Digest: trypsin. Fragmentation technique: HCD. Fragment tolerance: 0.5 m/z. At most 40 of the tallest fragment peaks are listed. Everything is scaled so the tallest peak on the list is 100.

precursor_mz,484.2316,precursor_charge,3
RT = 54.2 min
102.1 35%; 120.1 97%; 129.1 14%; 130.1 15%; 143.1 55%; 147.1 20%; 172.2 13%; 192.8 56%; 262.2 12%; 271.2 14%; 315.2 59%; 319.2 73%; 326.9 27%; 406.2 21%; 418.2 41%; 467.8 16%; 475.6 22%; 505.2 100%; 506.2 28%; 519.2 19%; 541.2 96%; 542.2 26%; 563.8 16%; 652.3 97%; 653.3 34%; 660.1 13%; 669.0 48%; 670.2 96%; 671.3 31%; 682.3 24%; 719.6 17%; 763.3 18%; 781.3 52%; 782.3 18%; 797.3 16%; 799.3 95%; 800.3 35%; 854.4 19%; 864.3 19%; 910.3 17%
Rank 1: (cam)-RTPEEEFSVGDK - 0.70
Peak identities:
120.1 imm. F
129.1 y1-H2O
130.1 y1-NH3
147.1 y1
262.2 y2
271.2 b4^2
315.2 b2
319.2 y3
326.9 y6^2
418.2 y4
505.2 y5
506.2 y5 M+1
541.2 b4
542.2 b4 M+1
652.3 y6
653.3 y6 M+1
670.2 b5
671.3 b5 M+1
763.3 y7-H2O
781.3 y7
782.3 y7 M+1
799.3 b6
800.3 b6 M+1
910.3 y8